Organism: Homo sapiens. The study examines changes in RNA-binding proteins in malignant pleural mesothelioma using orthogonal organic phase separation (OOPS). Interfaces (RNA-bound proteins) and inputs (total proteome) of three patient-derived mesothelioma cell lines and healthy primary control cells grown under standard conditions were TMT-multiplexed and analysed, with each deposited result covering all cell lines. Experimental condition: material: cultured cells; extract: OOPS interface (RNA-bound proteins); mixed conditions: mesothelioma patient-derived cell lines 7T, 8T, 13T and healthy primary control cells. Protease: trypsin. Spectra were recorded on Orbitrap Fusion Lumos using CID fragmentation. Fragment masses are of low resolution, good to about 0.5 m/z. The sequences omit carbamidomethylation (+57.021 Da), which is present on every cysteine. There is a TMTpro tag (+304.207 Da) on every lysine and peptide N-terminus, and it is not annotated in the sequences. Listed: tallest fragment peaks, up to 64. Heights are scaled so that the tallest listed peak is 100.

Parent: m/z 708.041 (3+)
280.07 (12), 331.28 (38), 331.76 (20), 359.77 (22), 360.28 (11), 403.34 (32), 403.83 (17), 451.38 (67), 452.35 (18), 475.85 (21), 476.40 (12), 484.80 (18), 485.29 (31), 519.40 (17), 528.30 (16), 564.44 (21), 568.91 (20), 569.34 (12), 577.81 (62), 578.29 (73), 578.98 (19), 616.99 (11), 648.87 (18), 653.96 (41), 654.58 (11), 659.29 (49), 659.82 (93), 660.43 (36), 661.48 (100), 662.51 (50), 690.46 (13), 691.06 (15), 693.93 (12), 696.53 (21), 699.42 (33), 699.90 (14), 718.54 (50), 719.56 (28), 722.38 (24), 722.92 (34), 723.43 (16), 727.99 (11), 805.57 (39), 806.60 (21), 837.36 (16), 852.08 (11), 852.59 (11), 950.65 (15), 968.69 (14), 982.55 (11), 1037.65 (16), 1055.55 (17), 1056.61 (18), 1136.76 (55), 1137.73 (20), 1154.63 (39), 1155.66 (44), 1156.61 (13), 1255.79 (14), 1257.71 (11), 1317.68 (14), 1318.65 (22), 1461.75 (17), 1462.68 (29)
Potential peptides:
1. FVCNDDVYSGPLK (confidence 99%)
Modifications: only the fixed ones
Theoretical neutral mass: 2121.1062 Da
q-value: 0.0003
Organism: Homo sapiens
Neutral mass: 2121.101 Da
Stretches of unproven order: F1-D6
Fragment assignments:
280.07 (12) <none>, 331.28 (38) <y3++>, 331.76 (20) <none>, 359.77 (22) <y4++>, 360.28 (11) <none>, 403.34 (32) <y5++>, 403.83 (17) <none>, 451.38 (67) <y1>, 452.35 (18) <none>, 475.85 (21) <y6-H2O++>, 476.40 (12) <none>, 484.80 (18) <none>, 485.29 (31) <y6++>, 519.40 (17) <b6-H2O++>, 528.30 (16) <b6++>, 564.44 (21) <y2>, 568.91 (20) <b7-H2O++>, 569.34 (12) <none>, 577.81 (62) <b7++>, 578.29 (73) <none>, 578.98 (19) <none>, 616.99 (11) <none>, 648.87 (18) <none>, 653.96 (41) <none>, 654.58 (11) <none>, 659.29 (49) <b8++>, 659.82 (93) <none>, 660.43 (36) <none>, 661.48 (100) <y3>, 662.51 (50) <y3 13C>, 690.46 (13) <none>, 691.06 (15) <none>, 693.93 (12) <b9-H2O++>, 696.53 (21) <none>, 699.42 (33) <none>, 699.90 (14) <none>, 718.54 (50) <y4>, 719.56 (28) <y4 13C>, 722.38 (24) <b10-H2O++>, 722.92 (34) <none>, 723.43 (16) <none>, 727.99 (11) <none>, 805.57 (39) <y5>, 806.60 (21) <y5 13C>, 837.36 (16) <none>, 852.08 (11) <none>, 852.59 (11) <none>, 950.65 (15) <y6-H2O>, 968.69 (14) <y6>, 982.55 (11) <none>, 1037.65 (16) <none>, 1055.55 (17) <b6>, 1056.61 (18) <none>, 1136.76 (55) <none>, 1137.73 (20) <none>, 1154.63 (39) <b7>, 1155.66 (44) <none>, 1156.61 (13) <none>, 1255.79 (14) <none>, 1257.71 (11) <none>, 1317.68 (14) <b8>, 1318.65 (22) <none>, 1461.75 (17) <b10>, 1462.68 (29) <none>